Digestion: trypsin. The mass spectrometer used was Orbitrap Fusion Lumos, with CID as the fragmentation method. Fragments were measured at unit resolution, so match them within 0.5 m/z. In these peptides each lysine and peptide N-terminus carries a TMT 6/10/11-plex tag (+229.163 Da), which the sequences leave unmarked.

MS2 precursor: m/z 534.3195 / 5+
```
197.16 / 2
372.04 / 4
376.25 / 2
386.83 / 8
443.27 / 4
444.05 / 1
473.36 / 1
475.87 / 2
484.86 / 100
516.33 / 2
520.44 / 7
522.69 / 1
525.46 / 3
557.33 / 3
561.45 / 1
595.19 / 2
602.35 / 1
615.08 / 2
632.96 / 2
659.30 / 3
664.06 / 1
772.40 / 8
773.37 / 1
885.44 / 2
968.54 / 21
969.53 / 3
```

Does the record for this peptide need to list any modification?
Negative.

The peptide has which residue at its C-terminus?
Lysine [K].

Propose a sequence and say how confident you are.
DAGEGLLTVQILDPEGKPK
Certainty: 99%
Not ruled out: n/a

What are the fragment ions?
484.86 = b8-H2O++, 968.54 = b8-H2O+, 772.40 = b6+, 386.83 = b6++, 443.27 = b7++, 659.30 = b5+, 969.53 = b8-H2O+ M+1, 557.33 = y6++, 376.25 = y1+, 885.44 = b7+, 773.37 = b6+ M+1

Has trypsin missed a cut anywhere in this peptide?
Zero.

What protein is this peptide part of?
Filamin-C (FLNC, Q14315), residues 1568 to 1586.

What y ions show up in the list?
y1 and y6.

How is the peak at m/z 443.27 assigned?
The peak at m/z 443.27 belongs to b7++, i.e. the first 7 residues (DAGEGLL), charge 2+.